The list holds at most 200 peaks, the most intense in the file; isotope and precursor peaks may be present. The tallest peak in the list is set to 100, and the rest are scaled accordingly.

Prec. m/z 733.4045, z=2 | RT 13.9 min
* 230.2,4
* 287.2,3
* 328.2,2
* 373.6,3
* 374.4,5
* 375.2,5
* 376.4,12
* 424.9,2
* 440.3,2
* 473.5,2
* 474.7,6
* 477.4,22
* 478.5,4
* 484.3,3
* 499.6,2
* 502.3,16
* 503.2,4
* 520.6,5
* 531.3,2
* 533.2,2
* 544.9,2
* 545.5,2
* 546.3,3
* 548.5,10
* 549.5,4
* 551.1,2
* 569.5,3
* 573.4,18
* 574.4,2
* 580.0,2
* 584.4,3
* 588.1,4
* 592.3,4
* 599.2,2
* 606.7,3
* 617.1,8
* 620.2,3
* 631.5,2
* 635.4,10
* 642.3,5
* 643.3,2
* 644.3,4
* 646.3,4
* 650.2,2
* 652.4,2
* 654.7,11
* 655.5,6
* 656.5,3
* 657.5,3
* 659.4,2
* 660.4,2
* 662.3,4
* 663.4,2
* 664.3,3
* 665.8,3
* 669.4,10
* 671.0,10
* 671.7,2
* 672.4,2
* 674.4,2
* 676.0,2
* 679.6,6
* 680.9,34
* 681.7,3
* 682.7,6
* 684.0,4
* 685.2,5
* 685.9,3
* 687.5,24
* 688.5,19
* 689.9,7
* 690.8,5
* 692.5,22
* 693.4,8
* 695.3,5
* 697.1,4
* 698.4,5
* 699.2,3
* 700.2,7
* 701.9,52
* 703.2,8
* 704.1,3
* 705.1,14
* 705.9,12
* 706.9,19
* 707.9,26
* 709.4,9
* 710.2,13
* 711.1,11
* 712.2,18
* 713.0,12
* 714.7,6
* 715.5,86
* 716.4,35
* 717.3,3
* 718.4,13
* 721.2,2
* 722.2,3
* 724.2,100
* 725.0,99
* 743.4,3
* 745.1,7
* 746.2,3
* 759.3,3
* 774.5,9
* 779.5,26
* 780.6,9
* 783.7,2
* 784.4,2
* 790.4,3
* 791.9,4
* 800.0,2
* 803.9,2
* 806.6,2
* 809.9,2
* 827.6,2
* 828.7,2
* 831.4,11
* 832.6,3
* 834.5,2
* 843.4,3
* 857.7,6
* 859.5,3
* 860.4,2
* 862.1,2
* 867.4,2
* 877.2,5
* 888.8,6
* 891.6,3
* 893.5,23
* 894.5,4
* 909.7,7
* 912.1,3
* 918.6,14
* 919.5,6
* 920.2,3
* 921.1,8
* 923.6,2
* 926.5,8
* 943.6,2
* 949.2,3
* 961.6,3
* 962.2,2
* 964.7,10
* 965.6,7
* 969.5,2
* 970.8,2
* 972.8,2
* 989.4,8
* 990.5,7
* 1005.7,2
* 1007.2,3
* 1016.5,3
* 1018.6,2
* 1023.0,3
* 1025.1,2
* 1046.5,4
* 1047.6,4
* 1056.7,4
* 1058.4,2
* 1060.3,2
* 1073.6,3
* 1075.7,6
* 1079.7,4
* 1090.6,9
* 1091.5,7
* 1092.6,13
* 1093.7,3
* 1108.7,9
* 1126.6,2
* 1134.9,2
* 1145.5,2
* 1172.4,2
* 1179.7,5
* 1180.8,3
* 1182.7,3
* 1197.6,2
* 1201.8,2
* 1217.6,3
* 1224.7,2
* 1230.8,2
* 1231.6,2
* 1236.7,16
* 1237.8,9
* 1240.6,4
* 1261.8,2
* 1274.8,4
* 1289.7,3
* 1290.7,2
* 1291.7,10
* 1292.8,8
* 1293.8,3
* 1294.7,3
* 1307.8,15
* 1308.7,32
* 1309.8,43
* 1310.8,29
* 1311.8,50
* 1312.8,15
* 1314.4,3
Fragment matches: 376.4 [y1+ +K(+229.16)], 477.4 [y2+ +T], 548.5 [y3+ +A], 635.4 [y4+ +S], 692.5 [y5+ +G], 779.5 [y6+ +S], 893.5 [y7+ +N], 964.7 [y8+ +A], 1092.6 [y9+ +Q], 1179.7 [y10+ +S], 287.2 [b1+ +(+229.16)-G], 374.4 [b2+ +S], 502.3 [b3+ +Q], 573.4 [b4+ +A], 687.5 [b5+ +N], 774.5 [b6+ +S], 831.4 [b7+ +G], 918.6 [b8+ +S], 989.4 [b9+ +A], 1090.6 [b10+ +T], 484.3 [b3-H2O+], 669.4 [b5-H2O+], 1073.6 [b10-NH3+], 724.2 [prec-H2O++], 478.5 [y2+ M+1], 503.2 [b3+ M+1], 549.5 [y3+ M+1], 574.4 [b4+ M+1], 693.4 [y5+ M+1], 780.6 [y6+ M+1], 894.5 [y7+ M+1], 919.5 [b8+ M+1], 965.6 [y8+ M+1], 1091.5 [b10+ M+1], 1093.7 [y9+ M+1], 1180.8 [y10+ M+1]
Call: (+229.16)-GSQANSGSATK(+229.16)
How sure: 0.99
Alternatives: n/a
Modified residues: a TMT 6/10/11-plex tag on the N-terminus and a TMT 6/10/11-plex tag on K11 | Monoisotopic mass: 1464.7938 Da | Error: +0.4 ppm | Matched intensity: 28% | Bond coverage: 10 of 10 | Source protein: Meiosis regulator and mRNA stability factor 1 (MARF1, Q9Y4F3) | Position in protein: 633-643 | Neutral mass: 1464.794 Da

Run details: Biological source: Homo sapiens. Sample details: material: GFP-trap pulldown from cultured cells; treatment: GFP-trap pull-down; method: TMT 10plex, high-pH fractionated, SPS-MS3, Proteome Discoverer result file. The peptides result from digestion with trypsin. Tandem mass spectra were obtained by CID. Fragment masses are of low resolution, good to about 0.5 m/z.